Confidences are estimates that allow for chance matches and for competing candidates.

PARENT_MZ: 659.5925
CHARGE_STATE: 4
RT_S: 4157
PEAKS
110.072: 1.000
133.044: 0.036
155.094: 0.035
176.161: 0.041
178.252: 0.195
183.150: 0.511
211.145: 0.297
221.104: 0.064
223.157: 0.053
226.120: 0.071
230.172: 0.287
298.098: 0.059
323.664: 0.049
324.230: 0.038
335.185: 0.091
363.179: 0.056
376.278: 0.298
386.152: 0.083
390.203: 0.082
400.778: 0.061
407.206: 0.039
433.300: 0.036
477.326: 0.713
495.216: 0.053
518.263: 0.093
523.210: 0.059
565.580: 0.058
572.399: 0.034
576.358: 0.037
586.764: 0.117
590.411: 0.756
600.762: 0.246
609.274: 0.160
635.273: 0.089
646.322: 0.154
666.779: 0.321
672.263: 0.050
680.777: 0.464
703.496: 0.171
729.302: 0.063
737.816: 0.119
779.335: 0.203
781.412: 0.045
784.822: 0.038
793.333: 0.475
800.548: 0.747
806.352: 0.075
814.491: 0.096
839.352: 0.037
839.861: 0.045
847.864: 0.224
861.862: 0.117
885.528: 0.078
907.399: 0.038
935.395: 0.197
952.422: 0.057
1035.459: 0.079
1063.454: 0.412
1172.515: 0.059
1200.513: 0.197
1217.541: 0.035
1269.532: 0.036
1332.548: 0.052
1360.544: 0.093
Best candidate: (tmt)-C(cam)QQC(cam)EQHC(cam)PQHIPIITK(tmt), 99%
Modifications: a TMT 6/10/11-plex tag on the N-terminus, carbamidomethylation on C1, carbamidomethylation on C4, carbamidomethylation on C8 and a TMT 6/10/11-plex tag on K17
Calculated mass: 2634.3235 Da
Matched intensity: 77%
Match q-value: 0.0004
Source protein: Aldo/keto reductase (Dhaf_2587, B8FVA5)
Location: 342-358
Organism: Desulfitobacterium hafniense
Annotation: imm(H) (110.07), y3 (590.41), y5 (800.55), y2 (477.33), internal-IP-CO (183.15), b10 2+ (793.33), b8 2+ (680.78), b6 (1063.45), y1 (376.28), internal-IP (211.15), intact tag (230.17), b7 2+ (600.76), b5 (935.40), b7 (1200.51), y4 (703.50), b3 (646.32), b11 2+ (861.86), b2 (518.26), b8 (1360.54), internal-C(cam)PQ (386.15), b1 (390.20), a6 (1035.46), b4 (806.35), internal-PQ (226.12), b9 2+ (729.30), y5 2+ (400.78), internal-QHC(cam)P (523.21), internal-HC(cam) (298.10), a7 (1172.52), internal-PQH (363.18), a8 (1332.55), b8-NH3 2+ (672.26), b10-NH3 2+ (784.82), internal-IPI (324.23), a5 (907.40), imm(C(cam)) (133.04), y3-H2O (572.40)

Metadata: Sample: Desulfitobacterium hafniense DCB-2. The sample: strain: DCB-2; material: cells; extract: OFF-Gel peptide fraction; fraction: 09. Enzyme used for proteolysis: trypsin. The peptide ions were fragmented by HCD; the mass spectrometer was Orbitrap Fusion Lumos.